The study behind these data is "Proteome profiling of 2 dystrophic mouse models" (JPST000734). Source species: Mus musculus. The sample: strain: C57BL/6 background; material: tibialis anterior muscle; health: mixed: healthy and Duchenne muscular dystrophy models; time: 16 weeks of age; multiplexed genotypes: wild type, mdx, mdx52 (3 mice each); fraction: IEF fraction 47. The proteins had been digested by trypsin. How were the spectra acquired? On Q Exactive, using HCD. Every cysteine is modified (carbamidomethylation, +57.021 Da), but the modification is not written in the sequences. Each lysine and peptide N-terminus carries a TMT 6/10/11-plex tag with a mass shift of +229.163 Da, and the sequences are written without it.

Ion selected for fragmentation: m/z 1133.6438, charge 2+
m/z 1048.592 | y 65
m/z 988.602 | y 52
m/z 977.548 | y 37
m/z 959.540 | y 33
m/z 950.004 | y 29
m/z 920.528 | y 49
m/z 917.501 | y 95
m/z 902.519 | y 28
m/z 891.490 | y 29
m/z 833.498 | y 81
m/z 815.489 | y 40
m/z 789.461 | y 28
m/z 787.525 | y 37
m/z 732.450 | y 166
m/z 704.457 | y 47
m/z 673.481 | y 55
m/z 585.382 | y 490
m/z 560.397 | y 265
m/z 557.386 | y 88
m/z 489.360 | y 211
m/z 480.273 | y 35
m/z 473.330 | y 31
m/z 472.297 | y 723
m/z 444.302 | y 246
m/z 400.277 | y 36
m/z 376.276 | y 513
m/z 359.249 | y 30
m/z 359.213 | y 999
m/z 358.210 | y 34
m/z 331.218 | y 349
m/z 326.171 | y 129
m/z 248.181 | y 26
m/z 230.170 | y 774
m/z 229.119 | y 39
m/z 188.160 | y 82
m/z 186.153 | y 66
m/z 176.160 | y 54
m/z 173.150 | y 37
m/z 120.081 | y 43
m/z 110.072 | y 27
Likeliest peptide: EIIFTSGATESNNIAIK
Conf.: very strong, 99%
Modifications: only the fixed ones
Error: +4.8 ppm
Backbone bonds with an ion: 14 of 16
Taxon: Mus musculus
Fragment annotation: 359.213 (b1), 230.170 (tag ion), 472.297 (b2), 376.276 (y1), 585.382 (b3), 331.218 (a1), 560.397 (y3), 444.302 (a2), 489.360 (y2), 732.450 (b4), 557.386 (a3), 833.498 (b5), 1048.592 (b8), 673.481 (y4), 988.602 (y7), 920.528 (b6), 704.457 (a4), 120.081 (imm F), 815.489 (b5-H2O), 787.525 (y5), 977.548 (b7), 959.540 (b7-H2O), 359.249 (y1-NH3), 902.519 (b6-H2O)